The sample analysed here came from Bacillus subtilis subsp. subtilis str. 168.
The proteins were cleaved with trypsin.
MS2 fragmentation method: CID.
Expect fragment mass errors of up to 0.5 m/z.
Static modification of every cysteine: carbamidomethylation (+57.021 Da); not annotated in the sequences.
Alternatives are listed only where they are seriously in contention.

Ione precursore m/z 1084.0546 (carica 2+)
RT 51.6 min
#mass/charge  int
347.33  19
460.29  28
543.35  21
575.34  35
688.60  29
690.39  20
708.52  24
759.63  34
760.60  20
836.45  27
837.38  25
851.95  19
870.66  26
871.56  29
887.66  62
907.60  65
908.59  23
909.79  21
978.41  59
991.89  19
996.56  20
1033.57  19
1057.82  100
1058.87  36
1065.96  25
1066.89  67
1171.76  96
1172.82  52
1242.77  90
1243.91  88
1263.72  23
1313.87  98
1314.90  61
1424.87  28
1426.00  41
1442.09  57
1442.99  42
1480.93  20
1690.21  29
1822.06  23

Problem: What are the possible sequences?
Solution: {"EGYQTFQAANGLQALDIVTK": "99%"}

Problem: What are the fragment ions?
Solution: 347.33 [y3]; 460.29 [y4 or b4-H2O]; 575.34 [y5]; 688.60 [y6]; 708.52 [b6-H2O]; 759.63 [y7]; 760.60 [y7 isotope]; 836.45 [b7-H2O]; 870.66 [y8-NH3]; 887.66 [y8]; 907.60 [b8-H2O]; 978.41 [b9-H2O]; 996.56 [b9]; 1057.82 [y10]; 1058.87 [y10 isotope]; 1171.76 [y11]; 1172.82 [y11 isotope]; 1242.77 [y12]; 1243.91 [y12 isotope]; 1263.72 [b12-NH3]; 1313.87 [y13]; 1314.90 [y13 isotope]; 1424.87 [y14-NH3]; 1442.09 [y14]; 1442.99 [y14 isotope]; 1690.21 [y16]

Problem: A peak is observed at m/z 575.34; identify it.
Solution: The identity of the m/z 575.34 peak is y5: the last 5 residues (DIVTK), charge 1+.

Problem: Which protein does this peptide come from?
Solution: Sporulation initiation phosphotransferase F (spo0F, P06628), residues 26 to 45.

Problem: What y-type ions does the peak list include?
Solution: y3, y5, y6, y7, y8, y10, y11, y12, y13, y14 and y16.

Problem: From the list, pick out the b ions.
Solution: b9.